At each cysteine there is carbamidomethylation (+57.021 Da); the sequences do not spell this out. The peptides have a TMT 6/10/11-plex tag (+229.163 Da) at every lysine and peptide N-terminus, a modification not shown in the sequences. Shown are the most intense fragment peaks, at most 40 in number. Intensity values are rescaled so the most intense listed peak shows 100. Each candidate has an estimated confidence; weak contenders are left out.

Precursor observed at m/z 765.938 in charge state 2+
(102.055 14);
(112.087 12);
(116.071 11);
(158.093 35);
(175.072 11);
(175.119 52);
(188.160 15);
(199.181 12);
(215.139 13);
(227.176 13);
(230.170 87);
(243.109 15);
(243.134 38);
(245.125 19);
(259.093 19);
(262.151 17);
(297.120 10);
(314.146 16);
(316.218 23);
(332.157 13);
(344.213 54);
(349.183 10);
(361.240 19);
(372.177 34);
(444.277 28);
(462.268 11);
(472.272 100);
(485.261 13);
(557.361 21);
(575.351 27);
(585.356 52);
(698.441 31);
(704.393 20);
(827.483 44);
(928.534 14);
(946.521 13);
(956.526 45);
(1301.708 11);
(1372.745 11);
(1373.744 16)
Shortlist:
  NQILEELLSSR - 0.99
Modified residues: only the fixed ones; Calculated mass: 1529.8616 Da; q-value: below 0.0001; Taxon: Drosophila melanogaster; Observed mass: 1529.861 Da; Residues the ladder does not order: none
Fragment annotation:
175.119  y1 +R
262.151  y2 +S
349.183  y3 +S
462.268  y4 +L
575.351  y5 +L
704.393  y6 +E
946.521  y8 +LE
344.213  b1 +N
472.272  b2 +Q
585.356  b3 +I
698.441  b4 +L
827.483  b5 +E
956.526  b6 +E
158.093  y1-NH3
245.125  y2-NH3
332.157  y3-NH3
316.218  a1
444.277  a2
557.361  a3
928.534  a6
175.072  int. SS
199.181  int. IL-CO
215.139  int. LE-CO
227.176  int. IL
243.134  int. LE
259.093  int. EE
372.177  int. LEE
485.261  int. ILEE
102.055  imm. E
112.087  imm. R-NH3
230.170  intact tag

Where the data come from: Sample origin: Drosophila melanogaster. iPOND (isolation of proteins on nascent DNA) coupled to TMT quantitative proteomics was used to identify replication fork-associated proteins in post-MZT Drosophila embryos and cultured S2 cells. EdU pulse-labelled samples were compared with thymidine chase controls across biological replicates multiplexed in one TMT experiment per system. Recorded for this sample: material: whole embryos; time: 3-5 h after egg laying (post-MZT); extract: iPOND streptavidin pull-down of EdU-labelled nascent chromatin; multiplexed conditions: EdU pulse and thymidine chase replicates. Digestion of the proteins employed trypsin. The method of fragmentation was HCD.